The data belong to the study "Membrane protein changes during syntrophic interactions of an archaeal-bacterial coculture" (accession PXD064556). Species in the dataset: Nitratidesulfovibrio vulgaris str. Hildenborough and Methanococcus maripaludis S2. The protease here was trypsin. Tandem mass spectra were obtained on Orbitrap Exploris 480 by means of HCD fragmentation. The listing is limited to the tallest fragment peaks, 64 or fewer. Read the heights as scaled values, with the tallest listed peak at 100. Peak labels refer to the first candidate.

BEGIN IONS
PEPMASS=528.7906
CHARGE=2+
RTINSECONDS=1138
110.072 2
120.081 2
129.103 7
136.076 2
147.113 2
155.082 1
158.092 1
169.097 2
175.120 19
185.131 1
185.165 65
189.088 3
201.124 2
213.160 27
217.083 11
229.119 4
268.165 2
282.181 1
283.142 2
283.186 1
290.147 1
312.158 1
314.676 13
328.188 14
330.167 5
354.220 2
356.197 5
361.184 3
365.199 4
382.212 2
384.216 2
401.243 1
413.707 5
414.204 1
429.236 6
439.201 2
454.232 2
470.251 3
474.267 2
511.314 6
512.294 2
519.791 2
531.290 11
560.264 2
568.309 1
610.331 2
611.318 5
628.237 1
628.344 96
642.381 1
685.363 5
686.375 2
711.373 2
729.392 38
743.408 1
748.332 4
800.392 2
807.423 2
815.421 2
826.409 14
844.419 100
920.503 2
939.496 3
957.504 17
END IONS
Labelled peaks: 175.12 [y1+], 290.15 [y2+], 361.18 [y3+], 474.27 [y4+], 531.29 [y5+], 628.34 [y6+], 314.68 [y6++], 729.39 [y7+], 365.20 [y7++], 844.42 [y8+], 957.50 [y9+], 213.16 [b2+], 328.19 [b3+], 429.24 [b4+], 158.09 [y1-NH3+], 610.33 [y6-H2O+], 611.32 [y6-NH3+], 356.20 [y7-H2O++], 826.41 [y8-H2O+], 413.71 [y8-H2O++], 414.20 [y8-NH3++], 939.50 [y9-H2O+], 470.25 [y9-H2O++], 185.17 [a2+], 401.24 [a4+], 155.08 [internal PG], 185.13 [internal LA], 189.09 [internal DT-CO], 201.12 [internal LD-CO], 217.08 [internal DT], 229.12 [internal LD], 268.17 [internal PGL], 312.16 [internal LDT-H2O], 330.17 [internal LDT], 454.23 [internal PGLAD]
Candidate: VLDTPGLADR
Match confidence: confident
Not ruled out: none
Protein: D-lactate dehydrogenase (cytochrome) (DVU_0253, Q72FG1)
Residues: 206-215
Protein's organism: Nitratidesulfovibrio vulgaris
Observed mass: 1055.567 Da